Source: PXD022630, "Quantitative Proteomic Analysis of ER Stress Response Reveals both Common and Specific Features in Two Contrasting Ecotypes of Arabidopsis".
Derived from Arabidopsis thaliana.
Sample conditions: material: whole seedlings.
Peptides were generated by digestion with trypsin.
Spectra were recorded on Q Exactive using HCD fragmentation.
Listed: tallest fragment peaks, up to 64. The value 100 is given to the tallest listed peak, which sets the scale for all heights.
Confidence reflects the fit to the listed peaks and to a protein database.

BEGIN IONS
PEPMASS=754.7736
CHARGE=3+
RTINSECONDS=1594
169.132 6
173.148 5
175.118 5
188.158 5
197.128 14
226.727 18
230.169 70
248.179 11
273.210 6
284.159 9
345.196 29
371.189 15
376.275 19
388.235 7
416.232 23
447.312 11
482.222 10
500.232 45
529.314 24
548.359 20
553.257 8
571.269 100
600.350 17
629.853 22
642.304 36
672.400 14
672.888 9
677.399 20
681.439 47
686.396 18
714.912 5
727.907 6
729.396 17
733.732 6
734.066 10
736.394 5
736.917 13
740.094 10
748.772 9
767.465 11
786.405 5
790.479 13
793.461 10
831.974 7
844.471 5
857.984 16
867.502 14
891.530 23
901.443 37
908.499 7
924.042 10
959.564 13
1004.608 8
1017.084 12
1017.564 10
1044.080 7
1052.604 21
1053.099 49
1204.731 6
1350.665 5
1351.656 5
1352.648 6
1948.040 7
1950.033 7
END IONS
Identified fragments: 230.169 (cleaved tag), 345.196 (b1), 371.189 (LAEG internal), 376.275 (y1), 388.235 (a2), 416.232 (b2), 447.312 (y2), 529.314 (b3), 548.359 (y3), 600.350 (b4), 629.853 (b8(2+)), 677.399 (y4), 681.439 (y8(2+)), 686.396 (b9(2+)), 727.907 (b10-H2O(2+)), 729.396 (b5), 736.917 (b10(2+)), 748.772 (parent-H2O(3+)), 767.465 (y10(2+)), 790.479 (y5), 793.461 (b11(2+)), 831.974 (y11(2+)), 857.984 (b12(2+)), 867.502 (y12(2+)), 891.530 (y6), 901.443 (b7), 908.499 (b13(2+)), 924.042 (y13(2+)), 959.564 (y14(2+)), 1004.608 (y7)
Possible identities:
1) (tmt)-DALAEGDK(tmt)ITLETAK(tmt) | 99%
Formula: C91[13C]12H175N20[15N]3O32
Precursor mass error: -4.3 ppm
Share of listed intensity explained: 53%
Cleavages seen: 13 of 14
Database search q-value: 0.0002
Neutral mass: 2261.299 Da